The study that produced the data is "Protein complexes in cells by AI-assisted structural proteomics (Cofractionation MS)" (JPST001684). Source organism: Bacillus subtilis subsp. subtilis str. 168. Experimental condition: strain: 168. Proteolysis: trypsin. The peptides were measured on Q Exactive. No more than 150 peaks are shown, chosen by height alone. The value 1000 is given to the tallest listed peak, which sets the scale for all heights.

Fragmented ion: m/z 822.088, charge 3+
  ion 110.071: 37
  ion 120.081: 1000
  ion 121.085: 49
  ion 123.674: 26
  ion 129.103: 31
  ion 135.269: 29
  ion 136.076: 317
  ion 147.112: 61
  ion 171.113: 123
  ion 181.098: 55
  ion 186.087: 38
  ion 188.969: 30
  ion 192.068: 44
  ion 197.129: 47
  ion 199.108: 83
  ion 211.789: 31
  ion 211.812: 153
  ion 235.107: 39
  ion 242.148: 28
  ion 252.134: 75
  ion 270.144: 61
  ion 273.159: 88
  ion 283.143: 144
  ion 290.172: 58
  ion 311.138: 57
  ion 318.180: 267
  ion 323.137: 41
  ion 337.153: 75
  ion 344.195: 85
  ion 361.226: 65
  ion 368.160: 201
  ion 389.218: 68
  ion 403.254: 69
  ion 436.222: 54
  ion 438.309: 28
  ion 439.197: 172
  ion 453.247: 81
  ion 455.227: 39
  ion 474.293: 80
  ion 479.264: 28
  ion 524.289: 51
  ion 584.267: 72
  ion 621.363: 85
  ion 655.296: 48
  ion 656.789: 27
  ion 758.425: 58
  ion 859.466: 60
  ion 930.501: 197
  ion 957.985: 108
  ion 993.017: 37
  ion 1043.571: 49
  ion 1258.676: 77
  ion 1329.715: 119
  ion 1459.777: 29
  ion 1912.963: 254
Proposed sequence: LGFYAPTAGQEASQIATHFALE[Methyl]K (prob. 90%)
Share of listed intensity explained: 75%
Protein: Pyruvate dehydrogenase E1 component subunit alpha (pdhA, P21881)
Protein's organism: Bacillus subtilis
Observed mass: 2463.242 Da
Fragment matches:
120.081 → imm F
136.076 → imm Y
318.180 → b3
1912.963 → y18
368.160 → internal GFY
930.501 → y8
439.197 → internal GFYA
283.143 → internal FY-CO
171.113 → b2
1329.715 → y12
621.363 → y5
199.108 → internal PT
474.293 → y4
1258.676 → y11
252.134 → internal APT-H2O
584.267 → internal PTAGQE
403.254 → y3
147.112 → y1
270.144 → internal APT
859.466 → y7
758.425 → y6
290.172 → y2
311.138 → internal FY
181.098 → internal PT-H2O
121.085 → imm F+i
235.107 → internal YA
455.227 → internal PTAGQ
186.087 → internal GQ
110.071 → imm H
129.103 → y1-H2O
242.148 → internal QI